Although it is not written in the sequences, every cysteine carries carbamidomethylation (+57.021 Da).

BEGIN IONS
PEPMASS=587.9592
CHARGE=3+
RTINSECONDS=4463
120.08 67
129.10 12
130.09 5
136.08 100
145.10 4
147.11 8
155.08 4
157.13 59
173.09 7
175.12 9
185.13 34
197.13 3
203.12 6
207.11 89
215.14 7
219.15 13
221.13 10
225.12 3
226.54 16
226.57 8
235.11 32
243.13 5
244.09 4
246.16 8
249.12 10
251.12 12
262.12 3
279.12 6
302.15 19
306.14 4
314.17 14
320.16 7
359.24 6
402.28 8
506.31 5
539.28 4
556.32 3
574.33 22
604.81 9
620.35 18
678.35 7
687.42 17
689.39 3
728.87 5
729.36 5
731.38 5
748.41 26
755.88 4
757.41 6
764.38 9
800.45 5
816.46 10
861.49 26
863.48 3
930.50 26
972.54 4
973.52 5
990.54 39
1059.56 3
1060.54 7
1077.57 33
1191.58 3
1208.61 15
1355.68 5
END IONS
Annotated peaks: 147.11: y1 +K | 402.28: y3 +RV | 574.33: y5 +GD | 687.42: y6 +L | 816.46: y7 +E | 930.50: y8 +N | 1077.57: y9 +F | 539.28: y9^2+ | 1208.61: y10 +M | 604.81: y10^2+ | 1355.68: y11 +F | 678.35: y11^2+ | 728.87: y12^2+ +T | 764.38: y13^2+ +A | 235.11: b2 +AY | 306.14: b3 +A | 129.10: y1-H2O | 130.09: y1-NH3 | 556.32: y5-H2O | 1059.56: y9-H2O | 1060.54: y9-NH3 | 1191.58: y10-NH3 | 755.88: y13-NH3^2+ | 207.11: a2 | 145.10: internal AT-CO | 155.08: internal AT-H2O | 173.09: internal AT | 215.14: internal EL-CO | 221.13: internal TF-CO | 225.12: internal EL-H2O | 243.13: internal EL | 244.09: internal NE | 249.12: internal TF | 251.12: internal FM-CO | 262.12: internal FN | 279.12: internal FM | 302.15: internal ATF-H2O | 320.16: internal ATF | 120.08: F immonium | 136.08: Y immonium
Matches:
1. AYATFMFNELGDRVK - near certain
PTMs: none; Chemical formula: C80H120N20O23S; Theoretical neutral mass: 1760.8556 Da; Source protein: Beta-glucosidase (Ferpe_0040, H9U9K9); Observed mass: 1760.856 Da; Residues the ladder does not order: A1-Y2, G11-D12, R13-V14
Another precursor seems to contribute: AIELQNFIAR (2+, m/z 587.83): 175.12: y1 | 185.13: b2 | 246.16: y2 | 314.17: b3 | 359.24: y3 | 506.31: y4 | 620.35: y5 | 748.41: y6 | 861.49: y7 | 990.54: y8

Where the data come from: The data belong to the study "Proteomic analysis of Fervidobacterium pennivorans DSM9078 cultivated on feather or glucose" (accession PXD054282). The sample was prepared from Fervidobacterium pennivorans DSM 9078. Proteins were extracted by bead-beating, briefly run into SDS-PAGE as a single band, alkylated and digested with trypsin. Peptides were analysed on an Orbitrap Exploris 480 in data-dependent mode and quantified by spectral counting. Experimental condition: strain: DSM 9078; genome: CP003260. Digested with trypsin. MS/MS acquired on Orbitrap Exploris 480.